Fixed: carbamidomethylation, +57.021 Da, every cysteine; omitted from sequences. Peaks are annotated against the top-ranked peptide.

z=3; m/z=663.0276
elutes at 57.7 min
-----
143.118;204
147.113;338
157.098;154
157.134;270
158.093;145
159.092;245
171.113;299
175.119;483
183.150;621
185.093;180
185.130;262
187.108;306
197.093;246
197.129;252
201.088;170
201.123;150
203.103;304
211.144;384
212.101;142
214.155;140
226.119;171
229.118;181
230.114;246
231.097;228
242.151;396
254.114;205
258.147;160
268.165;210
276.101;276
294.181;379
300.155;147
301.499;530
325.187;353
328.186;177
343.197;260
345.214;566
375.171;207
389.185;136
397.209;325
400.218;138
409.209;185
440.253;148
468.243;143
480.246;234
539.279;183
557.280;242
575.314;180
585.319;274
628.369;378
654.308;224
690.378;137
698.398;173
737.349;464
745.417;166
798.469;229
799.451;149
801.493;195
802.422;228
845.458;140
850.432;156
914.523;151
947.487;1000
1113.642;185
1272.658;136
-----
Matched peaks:
* 147.11 = y1+
* 294.18 = y2+
* 409.21 = y3+
* 480.25 = y4+
* 737.35 = y7+
* 850.43 = y8+
* 947.49 = y9+
* 171.11 = b2+
* 242.15 = b3+
* 343.20 = b4+
* 440.25 = b5+
* 325.19 = b4-H2O+
* 143.12 = a2+
* 214.16 = a3+
* 212.10 = internal GAT-H2O
* 230.11 = internal GAT
* 268.17 = internal PIG
* 375.17 = internal VM(ox)Q
* 389.19 = internal M(ox)QL
* 468.24 = internal PIGAE
Potential peptides: {"LGATPIVM(ox)QLPIGAEADFK": "near certain, 99%"}
Modifications: oxidation on M8 | Chemical formula: C90H147N21O27S | Mass error: +5.7 ppm | Share of listed intensity explained: 35% | Cleavages seen: 11 of 18 | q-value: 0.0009 | Protein: Elongation factor G (fusA, A0ABY6IAE1) | Location: 160-178 | Measured neutral mass: 1986.061 Da

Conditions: Organism(s): Streptomyces peucetius subsp. caesius. Enzyme used for proteolysis: trypsin. These are HCD spectra acquired on Q Exactive HF.